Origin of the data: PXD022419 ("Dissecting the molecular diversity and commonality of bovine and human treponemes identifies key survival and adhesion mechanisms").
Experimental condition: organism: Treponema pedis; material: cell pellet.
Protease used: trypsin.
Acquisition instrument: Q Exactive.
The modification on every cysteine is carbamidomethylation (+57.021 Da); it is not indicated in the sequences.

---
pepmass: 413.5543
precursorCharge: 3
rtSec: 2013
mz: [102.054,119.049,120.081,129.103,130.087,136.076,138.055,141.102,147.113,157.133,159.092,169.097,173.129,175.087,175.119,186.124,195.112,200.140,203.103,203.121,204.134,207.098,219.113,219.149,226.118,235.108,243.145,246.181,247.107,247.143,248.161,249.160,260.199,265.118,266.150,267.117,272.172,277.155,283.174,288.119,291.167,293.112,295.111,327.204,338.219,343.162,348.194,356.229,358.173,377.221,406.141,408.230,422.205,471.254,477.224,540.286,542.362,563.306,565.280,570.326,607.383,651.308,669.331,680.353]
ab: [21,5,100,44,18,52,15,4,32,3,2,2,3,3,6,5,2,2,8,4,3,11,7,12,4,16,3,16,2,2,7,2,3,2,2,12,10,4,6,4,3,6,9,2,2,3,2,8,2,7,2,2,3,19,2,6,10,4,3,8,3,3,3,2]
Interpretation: KNIDVEYMVK (99%)
Modifications: none; Explained intensity: 43%; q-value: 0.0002; Protein match: Peptidase S9 prolyl oligopeptidase active sitedomain-containing protein (TPE_2272, S6A4T1); Protein positions: 595-604; Residues whose order the peaks leave open: K1-N2
Peak labels: 102.054 immonium E, 129.103 y1-H2O, 130.087 y1-NH3, 136.076 immonium Y, 147.113 y1, 226.118 b2-NH3, 243.145 b2, 246.181 y2, 277.155 b5-NH3(2+), 338.219 b3-H2O, 343.162 NID internal, 356.229 b3, 377.221 y3, 471.254 b4, 540.286 y4, 570.326 b5, 669.331 y5